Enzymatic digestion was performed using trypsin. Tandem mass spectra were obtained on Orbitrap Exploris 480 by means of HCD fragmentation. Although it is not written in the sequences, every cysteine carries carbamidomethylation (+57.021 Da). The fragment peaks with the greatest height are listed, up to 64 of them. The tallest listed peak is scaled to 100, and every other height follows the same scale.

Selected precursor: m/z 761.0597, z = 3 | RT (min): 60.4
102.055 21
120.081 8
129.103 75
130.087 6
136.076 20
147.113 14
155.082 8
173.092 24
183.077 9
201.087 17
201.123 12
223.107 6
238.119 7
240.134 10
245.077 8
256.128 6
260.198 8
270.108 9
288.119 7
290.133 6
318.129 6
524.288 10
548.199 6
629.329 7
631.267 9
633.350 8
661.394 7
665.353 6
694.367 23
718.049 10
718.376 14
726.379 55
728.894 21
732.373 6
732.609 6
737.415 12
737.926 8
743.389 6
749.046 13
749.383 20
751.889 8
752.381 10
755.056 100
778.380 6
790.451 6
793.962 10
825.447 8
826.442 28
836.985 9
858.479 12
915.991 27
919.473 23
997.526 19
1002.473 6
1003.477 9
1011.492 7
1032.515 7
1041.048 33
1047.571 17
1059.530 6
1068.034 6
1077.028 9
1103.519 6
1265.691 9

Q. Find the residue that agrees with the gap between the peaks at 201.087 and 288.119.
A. The gap is 87.032, which matches serine (S), residue mass 87.032.

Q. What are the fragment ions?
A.
102.055 → a1
129.103 → y1-H2O
130.087 → y1-NH3
136.076 → Y immonium
147.113 → y1
173.092 → a2
183.077 → b2-H2O
201.087 → b2
245.077 → int(DE)
260.198 → y2
270.108 → b3-H2O
288.119 → b3
524.288 → y9²⁺
548.199 → b5-H2O
661.394 → y6
665.353 → y17³⁺
694.367 → y18³⁺
718.049 → y19³⁺
728.894 → y13-NH3²⁺
737.415 → y13²⁺
755.056 → precursor-H2O³⁺
793.962 → y14²⁺
858.479 → y15²⁺
915.991 → y16²⁺
919.473 → y8
997.526 → y17²⁺
1002.473 → b18-H2O²⁺
1011.492 → b18²⁺
1032.515 → y18-NH3²⁺
1041.048 → y18²⁺
1047.571 → y9
1059.530 → b19-NH3²⁺
1068.034 → b19²⁺
1103.519 → b10-H2O

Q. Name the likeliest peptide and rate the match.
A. EASYDEIKNAIKEESEGKLK
Assignment confidence: 0.99
Not ruled out: none